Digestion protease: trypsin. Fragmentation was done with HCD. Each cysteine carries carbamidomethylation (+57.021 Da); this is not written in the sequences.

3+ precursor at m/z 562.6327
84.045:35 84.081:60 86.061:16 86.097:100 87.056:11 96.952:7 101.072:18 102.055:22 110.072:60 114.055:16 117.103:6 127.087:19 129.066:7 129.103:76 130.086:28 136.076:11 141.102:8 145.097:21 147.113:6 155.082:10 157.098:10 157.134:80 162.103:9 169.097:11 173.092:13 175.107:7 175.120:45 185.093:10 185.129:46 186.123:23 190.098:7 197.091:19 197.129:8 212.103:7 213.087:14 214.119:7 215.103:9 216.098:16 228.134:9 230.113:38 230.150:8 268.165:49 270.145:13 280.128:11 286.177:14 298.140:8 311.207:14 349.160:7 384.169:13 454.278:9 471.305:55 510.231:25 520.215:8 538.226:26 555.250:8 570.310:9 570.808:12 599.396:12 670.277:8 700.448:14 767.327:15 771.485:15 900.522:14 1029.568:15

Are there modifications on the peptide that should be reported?
Yes. On the peptide: acetylation on the N-terminus.

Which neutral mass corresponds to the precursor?
1684.876 Da, which is the difference m/z − 1.00728 multiplied by 3.

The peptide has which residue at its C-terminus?
R = arginine.

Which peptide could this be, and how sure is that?
[+42.0106]-ATTNVQEEATKPAKR
Probability: 0.99
Alternative assignments: none close

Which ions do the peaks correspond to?
175.120 y1, 471.305 y4, 599.396 y5, 700.448 y6, 771.485 y7, 900.522 y8, 1029.568 y9, 114.055 b1, 215.103 b2, 454.278 y4-NH3, 570.310 y10-H2O++, 570.808 y10-NH3++, 197.091 b2-H2O, 298.140 b3-H2O, 86.061 a1, 84.045 imm(E-H2O), 84.081 imm(K-NH3), 87.056 imm(N), 101.072 imm(Q), 102.055 imm(E)

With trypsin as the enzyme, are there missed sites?
1, on the C-terminal side of K14.

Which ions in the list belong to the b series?
b1 and b2.